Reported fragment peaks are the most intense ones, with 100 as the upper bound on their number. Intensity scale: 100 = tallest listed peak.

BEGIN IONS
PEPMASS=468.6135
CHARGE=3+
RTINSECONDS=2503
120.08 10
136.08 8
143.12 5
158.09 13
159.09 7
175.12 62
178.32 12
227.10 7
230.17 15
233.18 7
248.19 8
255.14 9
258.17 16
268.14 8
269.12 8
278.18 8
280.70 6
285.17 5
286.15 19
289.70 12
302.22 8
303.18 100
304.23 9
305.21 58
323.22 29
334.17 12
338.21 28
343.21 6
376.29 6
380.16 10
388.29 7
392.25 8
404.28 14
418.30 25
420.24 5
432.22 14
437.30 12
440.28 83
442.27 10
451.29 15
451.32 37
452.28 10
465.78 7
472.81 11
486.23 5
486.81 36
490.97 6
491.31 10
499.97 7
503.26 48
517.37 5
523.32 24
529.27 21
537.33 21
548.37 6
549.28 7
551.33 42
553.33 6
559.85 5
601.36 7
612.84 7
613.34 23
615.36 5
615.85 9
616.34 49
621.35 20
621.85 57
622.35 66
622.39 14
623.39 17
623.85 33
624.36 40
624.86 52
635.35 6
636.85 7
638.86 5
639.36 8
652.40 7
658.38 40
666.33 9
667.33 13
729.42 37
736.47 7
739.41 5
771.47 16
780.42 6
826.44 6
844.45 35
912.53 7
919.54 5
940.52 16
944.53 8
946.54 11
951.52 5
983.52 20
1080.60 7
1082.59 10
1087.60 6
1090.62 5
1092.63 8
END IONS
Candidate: [TMTpro]-VRDLLAEQR
How sure: firm
Modifications: a TMTpro tag on the N-terminus | Elemental formula: C54[13C]7H107N17[15N]2O18 | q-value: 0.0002 | Measured neutral mass: 1402.819 Da
Explained peaks:
158.09 → y1-NH3
175.12 → y1
280.70 → b2++
285.17 → y2-H2O
286.15 → y2-NH3
303.18 → y2
305.21 → cleaved tag
338.21 → b3++
376.29 → a1
404.28 → b1
432.22 → y3
451.29 → b5++
486.23 → y4-NH3
486.81 → b6++
503.26 → y4
551.33 → b7++
615.36 → b8++
616.34 → y5
658.38 → b3-NH3
729.42 → y6
771.47 → b4-NH3
826.44 → y7-H2O
844.45 → y7
983.52 → y8-NH3
Further peaks fit a co-eluting peptide: [TMTpro]-FAVLHGEAPR (3+, m/z 467.60): y3 343.21, b2 523.32, y5 529.27, b3 622.39, y6 666.33

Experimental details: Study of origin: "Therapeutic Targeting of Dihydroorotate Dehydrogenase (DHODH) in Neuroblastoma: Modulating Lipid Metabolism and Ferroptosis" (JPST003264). The specimen is from Homo sapiens. Sample details: strain: SK-N-BE(2)C; material: cells; medium: DMEM with 10% fetal bovine serum; mixed conditions: Regorafenib vs DMSO vehicle, DHODH shRNA knockdown vs LacZ control; fraction: fraction 7. The proteins underwent trypsin digestion. These are HCD spectra acquired on Orbitrap Fusion Lumos.